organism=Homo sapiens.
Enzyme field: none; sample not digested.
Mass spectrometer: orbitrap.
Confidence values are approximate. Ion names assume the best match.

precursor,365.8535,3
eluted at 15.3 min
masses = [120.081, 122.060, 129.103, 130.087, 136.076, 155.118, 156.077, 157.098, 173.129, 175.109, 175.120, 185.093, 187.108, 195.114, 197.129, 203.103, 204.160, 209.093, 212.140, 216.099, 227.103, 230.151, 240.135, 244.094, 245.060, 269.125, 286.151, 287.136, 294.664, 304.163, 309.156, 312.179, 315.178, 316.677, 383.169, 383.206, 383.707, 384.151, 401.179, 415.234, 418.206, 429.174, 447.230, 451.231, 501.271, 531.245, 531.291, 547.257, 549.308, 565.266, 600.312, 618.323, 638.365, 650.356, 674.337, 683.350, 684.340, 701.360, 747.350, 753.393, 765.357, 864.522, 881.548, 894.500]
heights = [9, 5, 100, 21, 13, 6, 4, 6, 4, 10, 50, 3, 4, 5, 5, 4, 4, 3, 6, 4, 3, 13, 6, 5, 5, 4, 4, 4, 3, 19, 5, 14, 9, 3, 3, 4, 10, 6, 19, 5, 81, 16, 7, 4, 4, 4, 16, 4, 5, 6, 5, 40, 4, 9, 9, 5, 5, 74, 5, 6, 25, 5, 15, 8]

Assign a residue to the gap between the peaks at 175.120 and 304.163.
The match is glutamate (E): gap 129.043, residue mass 129.043.

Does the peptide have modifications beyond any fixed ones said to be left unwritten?
Yes. To report: oxidation on M4.

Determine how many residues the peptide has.
It contains 9 residues.

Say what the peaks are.
175.120 is y1, 304.163 is y2, 418.206 is y3, 531.291 is y4, 618.323 is y5, 765.357 is y6, 447.230 is y7(2+), 203.103 is b2, 565.266 is b5, 286.151 is y2-H2O, 287.136 is y2-NH3, 401.179 is y3-NH3, 600.312 is y5-H2O, 701.360 is y6-CH4SO, 747.350 is y6-H2O, 415.234 is y7-CH4SO(2+), 185.093 is b2-H2O, 157.098 is b3-H2O(2+), 501.271 is b5-CH4SO, 547.257 is b5-H2O, 175.109 is a2, 212.140 is internal-TK-H2O, 216.099 is internal-NE-CO, 230.151 is internal-TK, 244.094 is internal-NE

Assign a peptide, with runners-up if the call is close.
1) TTKM(ox)SLNER 0.99

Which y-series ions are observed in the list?
y1, y2, y3, y4, y5, y6 and y7.

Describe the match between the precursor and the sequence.
The error is -0.3 ppm relative to the theoretical m/z of 365.8536.

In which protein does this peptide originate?
Chromatin target of PRMT1 protein (CHTOP, Q9Y3Y2), residues 14 to 22.